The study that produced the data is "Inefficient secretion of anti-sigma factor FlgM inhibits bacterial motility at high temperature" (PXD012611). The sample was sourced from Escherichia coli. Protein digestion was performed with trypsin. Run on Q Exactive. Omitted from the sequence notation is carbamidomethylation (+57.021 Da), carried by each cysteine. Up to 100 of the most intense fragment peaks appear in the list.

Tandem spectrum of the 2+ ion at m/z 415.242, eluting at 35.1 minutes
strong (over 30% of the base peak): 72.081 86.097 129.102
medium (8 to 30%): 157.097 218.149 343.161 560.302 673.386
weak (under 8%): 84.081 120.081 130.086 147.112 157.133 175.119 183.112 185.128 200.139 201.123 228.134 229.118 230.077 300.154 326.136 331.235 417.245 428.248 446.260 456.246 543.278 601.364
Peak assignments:
- 147.11: y1
- 218.15: y2
- 331.24: y3
- 446.26: y4
- 560.30: y5
- 673.39: y6
- 157.10: b2
- 130.09: y1-NH3
- 200.14: y2-H2O
- 201.12: y2-NH3
- 428.25: y4-H2O
- 543.28: y5-NH3
- 129.10: a2
- 157.13: internal LA-CO
- 185.13: internal LA
- 228.13: internal LN
- 229.12: internal DL
- 230.08: internal ND
- 300.15: internal DLA
- 343.16: internal LND
- 456.25: internal LNDL
- 72.08: imm V
- 84.08: imm K-NH3
- 86.10: imm L/I
Candidates, best first: {"GVLNDLAK": "probable"}
Modified residues: none
Formula: C36H64N10O12
Calculated mass: 828.4705 Da
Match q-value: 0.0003
Measured neutral mass: 828.469 Da